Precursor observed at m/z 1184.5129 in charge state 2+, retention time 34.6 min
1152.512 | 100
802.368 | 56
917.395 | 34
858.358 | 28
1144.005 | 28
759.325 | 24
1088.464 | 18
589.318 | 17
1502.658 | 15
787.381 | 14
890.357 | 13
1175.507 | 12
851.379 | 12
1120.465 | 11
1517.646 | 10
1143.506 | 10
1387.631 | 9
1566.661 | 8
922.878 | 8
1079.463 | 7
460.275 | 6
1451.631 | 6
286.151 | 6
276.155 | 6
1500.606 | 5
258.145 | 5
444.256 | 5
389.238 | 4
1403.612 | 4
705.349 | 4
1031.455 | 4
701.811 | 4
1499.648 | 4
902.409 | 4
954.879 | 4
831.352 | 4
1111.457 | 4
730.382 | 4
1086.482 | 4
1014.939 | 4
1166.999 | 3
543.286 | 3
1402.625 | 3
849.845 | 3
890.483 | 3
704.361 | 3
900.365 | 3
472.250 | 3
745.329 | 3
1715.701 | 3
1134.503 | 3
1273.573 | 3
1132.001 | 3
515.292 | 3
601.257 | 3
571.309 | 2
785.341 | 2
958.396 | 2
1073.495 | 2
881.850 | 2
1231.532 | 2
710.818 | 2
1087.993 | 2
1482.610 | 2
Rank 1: RESVASGDDRAEEDM[Oxidation]DEAIEK [0.99]
PTMs: oxidation on M15
Formula: C92H150N28O43S
Explained intensity: 71%
Observed mass: 2367.011 Da
Order taken from the database: R1-E2, S3-V4, S6-D8, A11-E12, M15-D16
Annotated peaks:
1152.512 | 100 precursor-CH4SO++
802.368 | 56 b8
917.395 | 34 b9
858.358 | 28 ?
1144.005 | 28 ?
759.325 | 24 b14++
1088.464 | 18 ?
589.318 | 17 y5
1502.658 | 15 y13-CH4SO
787.381 | 14 y7-CH4SO
890.357 | 13 b16++
1175.507 | 12 precursor-H2O++
851.379 | 12 y7
1120.465 | 11 ?
1517.646 | 10 b14
1143.506 | 10 ?
1387.631 | 9 y12-CH4SO
1566.661 | 8 y13
922.878 | 8 ?
1079.463 | 7 ?
460.275 | 6 y4
1451.631 | 6 y12
286.151 | 6 b2
276.155 | 6 y2
1500.606 | 5 b14-NH3
258.145 | 5 y2-H2O
444.256 | 5 a4
389.238 | 4 y3
1403.612 | 4 ?
705.349 | 4 ?
1031.455 | 4 y9-CH4SO
701.811 | 4 b13++
1499.648 | 4 ?
902.409 | 4 y8-CH4SO
954.879 | 4 b17++
831.352 | 4 ?
1111.457 | 4 b20++
730.382 | 4 ?
1086.482 | 4 ?
1014.939 | 4 ?
1166.999 | 3 ?
543.286 | 3 b5
1402.625 | 3 b13
849.845 | 3 ?
890.483 | 3 ?
704.361 | 3 ?
900.365 | 3 b9-NH3
472.250 | 3 b4
745.329 | 3 ?
1715.701 | 3 b16-CH4SO
1134.503 | 3 ?
1273.573 | 3 b12
1132.001 | 3 ?
515.292 | 3 a5
601.257 | 3 ?
571.309 | 2 y5-H2O
785.341 | 2 b8-NH3
958.396 | 2 ?
1073.495 | 2 b10
881.850 | 2 b16-NH3++
1231.532 | 2 y11-CH4SO
710.818 | 2 ?
1087.993 | 2 ?
1482.610 | 2 ?

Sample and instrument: Species sampled: Homo sapiens. Sample conditions: clinical group: histologically normal; time: fetal; material: brain; extract: basic reversed-phase peptide fractionation; method: basic reversed-phase fractionation, LTQ Orbitrap Elite; fraction: 21. Protease used: trypsin. Fragmentation technique: HCD.